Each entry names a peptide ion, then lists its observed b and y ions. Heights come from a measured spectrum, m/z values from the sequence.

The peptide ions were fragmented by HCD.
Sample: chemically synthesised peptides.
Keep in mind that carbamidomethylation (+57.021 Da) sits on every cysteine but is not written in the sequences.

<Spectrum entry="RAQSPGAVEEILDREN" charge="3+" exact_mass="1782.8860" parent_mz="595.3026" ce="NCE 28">
<mzs>133.061 262.103 299.159 323.661 334.677 356.204 380.203 384.212 418.204 443.236 444.725 448.733 509.246 513.254 533.231 558.780 569.796 594.299 597.310 646.315 668.347 671.336 759.400 761.902 767.416 814.400 826.424 888.442 896.458 1017.485 1025.501 1116.553 1138.585</mzs>
<intensities>0.39 0.04 0.07 0.06 0.23 0.06 0.06 0.30 0.12 0.12 0.02 0.24 0.03 0.40 0.60 0.02 0.12 0.05 0.25 0.97 1.00 0.02 0.41 0.21 0.61 0.02 0.36 0.39 0.26 0.31 0.49 0.03 0.06</intensities>
<assignment>"y1+" "y2+" "b6++" "y5++" "b7++" "b3+" "y6++" "b8++" "y3+" "b4+" "y7++" "b9++" "y8++" "b10++" "y4+" "y9++" "b11++" "y10++" "b6+" "y5+" "b7+" "y12++" "y6+" "b14++" "b8+" "y15++" "b15++" "y7+" "b9+" "y8+" "b10+" "y9+" "b11+"</assignment>
</Spectrum>

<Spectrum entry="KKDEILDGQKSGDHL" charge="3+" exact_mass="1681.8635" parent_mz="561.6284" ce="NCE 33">
<mzs>129.102 132.102 257.197 269.161 307.679 328.672 364.221 372.224 384.188 392.701 421.212 441.209 450.245 478.725 501.267 514.275 528.241 535.267 578.322 591.809 614.351 621.838 650.349 656.331 656.336 707.862 713.844 727.435 776.392 777.892 784.395 841.416 842.462 899.483 956.443 1027.542 1069.527 1182.611</mzs>
<intensities>1.00 0.09 0.11 0.22 0.02 0.08 0.02 0.05 0.06 0.01 0.40 0.08 0.02 0.08 0.04 0.02 0.35 0.11 0.04 0.07 0.14 0.05 0.01 0.26 0.26 0.12 0.27 0.06 0.08 0.29 0.02 0.10 0.15 0.03 0.12 0.04 0.07 0.01</intensities>
<assignment>"b2++" "y1+" "b2+" "y2+" "b5++" "y6++" "b6++" "b3+" "y3+" "y7++" "y8++" "y4+" "b8++" "y9++" "b4+" "b9++" "y5+" "y10++" "b10++" "y11++" "b5+" "b11++" "b12++" "y12++" "y6+" "b13++" "y13++" "b6+" "b14++" "y14++" "y7+" "y8+" "b7+" "b8+" "y9+" "b9+" "y10+" "y11+"</assignment>
</Spectrum>

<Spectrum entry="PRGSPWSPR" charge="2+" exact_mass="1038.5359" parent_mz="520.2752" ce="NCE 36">
<mzs>175.119 254.161 272.172 321.672 341.177 359.204 398.215 471.749 545.283 642.336 681.347 729.368 768.379 786.389 865.432</mzs>
<intensities>0.44 0.31 0.23 0.03 0.03 0.06 0.10 0.18 0.03 0.38 0.16 0.12 0.45 1.00 0.03</intensities>
<assignment>"y1+" "b2+" "y2+" "y5++" "b6++" "y3+" "b4+" "y8++" "y4+" "y5+" "b6+" "y6+" "b7+" "y7+" "b8+"</assignment>
</Spectrum>

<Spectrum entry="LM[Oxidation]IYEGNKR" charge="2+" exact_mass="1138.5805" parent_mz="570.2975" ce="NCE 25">
<mzs>175.119 261.127 303.214 374.211 383.696 440.238 474.278 513.755 537.274 603.321 666.317 766.384 837.381 879.468 965.476 1026.504</mzs>
<intensities>0.09 0.53 0.02 0.21 0.04 0.19 0.18 0.41 0.04 0.26 0.03 0.61 0.01 1.00 0.01 0.03</intensities>
<assignment>"y1+" "b2+" "y2+" "b3+" "y6++" "y7++" "y4+" "y8++" "b4+" "y5+" "b5+" "y6+" "b7+" "y7+" "b8+" "y8+"</assignment>
</Spectrum>

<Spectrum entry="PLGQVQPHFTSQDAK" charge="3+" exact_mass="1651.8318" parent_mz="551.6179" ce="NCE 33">
<mzs>147.113 211.144 218.150 268.166 333.177 396.224 429.235 461.235 467.225 495.293 502.769 515.751 548.267 553.293 579.781 596.809 623.351 629.315 649.315 693.344 718.352 721.855 778.397 796.384 857.463 933.442 1030.495 1158.554 1257.622</mzs>
<intensities>0.44 0.53 1.00 0.15 0.12 0.24 0.14 0.05 0.18 0.16 0.05 0.41 0.14 0.03 0.06 0.03 0.14 0.13 0.32 0.04 0.13 0.81 0.42 0.39 0.03 0.16 0.90 0.08 0.06</intensities>
<assignment>"y1+" "b2+" "y2+" "b3+" "y3+" "b4+" "b8++" "y4+" "y8++" "b5+" "b9++" "y9++" "y5+" "b10++" "y10++" "b11++" "b6+" "y11++" "y6+" "y12++" "b13++" "y13++" "y14++" "y7+" "b8+" "y8+" "y9+" "y10+" "y11+"</assignment>
</Spectrum>

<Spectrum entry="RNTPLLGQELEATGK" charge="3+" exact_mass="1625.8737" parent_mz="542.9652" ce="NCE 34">
<mzs>147.113 204.134 235.130 271.151 291.672 305.182 309.676 348.214 372.199 376.219 376.724 469.252 505.262 582.336 618.346 695.420 747.388 752.441 875.447 880.500 932.468 1009.543 1045.552</mzs>
<intensities>0.05 0.13 0.06 0.02 0.01 0.17 0.02 0.02 0.29 0.22 0.02 0.02 0.20 1.00 0.26 0.33 0.24 0.15 0.05 0.06 0.23 0.07 0.04</intensities>
<assignment>"y1+" "y2+" "b4++" "b2+" "b5++" "y3+" "y6++" "b6++" "b3+" "y4+" "b7++" "b4+" "y5+" "b5+" "y6+" "b6+" "y7+" "b7+" "y8+" "b8+" "y9+" "b9+" "y10+"</assignment>
</Spectrum>

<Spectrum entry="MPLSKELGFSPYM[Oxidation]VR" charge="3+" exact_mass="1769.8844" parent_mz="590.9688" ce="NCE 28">
<mzs>175.119 229.101 274.187 292.647 341.173 342.185 384.689 400.223 421.223 429.217 502.268 545.784 557.312 584.286 594.310 671.845 681.339 686.354 715.361 768.371 771.903 799.438 820.429 856.460 915.439 972.461 1003.528 1085.545 1090.560 1214.587 1429.714</mzs>
<intensities>0.05 0.06 0.02 0.01 0.64 0.11 0.29 0.02 0.06 0.03 0.04 0.09 0.02 0.18 0.01 0.08 0.97 0.04 0.28 0.37 0.31 0.04 1.00 0.07 0.08 0.18 0.09 0.08 0.07 0.05 0.01</intensities>
<assignment>"y1+" "b2+" "y2+" "y4++" "y5++" "b3+" "y6++" "b7++" "y3+" "b4+" "b9++" "b10++" "b5+" "y4+" "b11++" "y11++" "y5+" "b6+" "y12++" "y6+" "y13++" "b7+" "y14++" "b8+" "y7+" "y8+" "b9+" "y9+" "b10+" "y10+" "y12+"</assignment>
</Spectrum>

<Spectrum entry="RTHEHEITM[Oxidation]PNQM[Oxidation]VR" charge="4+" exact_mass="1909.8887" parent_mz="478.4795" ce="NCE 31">
<mzs>175.119 221.110 274.187 331.162 335.502 380.692 384.514 395.215 395.683 421.223 452.225 454.879 502.749 524.258 549.281 561.276 576.267 663.324 760.377 790.359</mzs>
<intensities>0.21 0.04 0.25 0.27 0.10 0.24 0.14 0.18 1.00 0.26 0.69 0.06 0.68 0.26 0.63 0.03 0.77 0.20 0.32 0.12</intensities>
<assignment>"y1+" "b5+++" "y2+" "b5++" "b8+++" "y6++" "b9+++" "b3+" "b6++" "y3+" "b7++" "b11+++" "b8++" "b4+" "y4+" "y9++" "b9++" "y5+" "y6+" "b6+"</assignment>
</Spectrum>

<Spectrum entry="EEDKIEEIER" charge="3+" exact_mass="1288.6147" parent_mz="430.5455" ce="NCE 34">
<mzs>175.119 209.126 259.092 304.162 417.246 458.759 516.272 546.288 615.298 675.331 788.415</mzs>
<intensities>0.80 0.06 0.07 1.00 0.89 0.07 0.06 0.88 0.02 0.71 0.43</intensities>
<assignment>"y1+" "y3++" "b2+" "y2+" "y3+" "y7++" "y8++" "y4+" "b5+" "y5+" "y6+"</assignment>
</Spectrum>